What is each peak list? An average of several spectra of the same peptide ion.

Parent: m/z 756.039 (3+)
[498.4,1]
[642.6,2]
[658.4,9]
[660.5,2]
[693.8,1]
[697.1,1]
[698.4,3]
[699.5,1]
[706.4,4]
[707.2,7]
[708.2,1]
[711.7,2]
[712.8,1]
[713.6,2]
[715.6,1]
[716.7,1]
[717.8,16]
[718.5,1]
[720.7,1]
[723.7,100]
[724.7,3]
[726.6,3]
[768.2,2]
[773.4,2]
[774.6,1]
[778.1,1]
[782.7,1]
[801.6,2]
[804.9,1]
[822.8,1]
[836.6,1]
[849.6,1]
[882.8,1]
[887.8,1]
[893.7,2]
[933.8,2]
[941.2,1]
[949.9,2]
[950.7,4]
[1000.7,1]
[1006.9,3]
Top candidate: RMPIS[+79.9663]KSGDDVNLINNEKR (0.65); alternatively RMPISKS[+79.9663]GDDVNLINNEKR (0.35)
The fragments leave the site open.
Explained peaks (best match): 660.5 is y5; 773.4 is y6; 801.6 is y14++; 1006.9 is y18-H3PO4++; 723.7 is p-H3PO4+++; 774.6 is y6 13C

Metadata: Species: Plasmodium falciparum. Frag. method: CID. Low-resolution MS/MS; allow 0.5 m/z on fragment masses.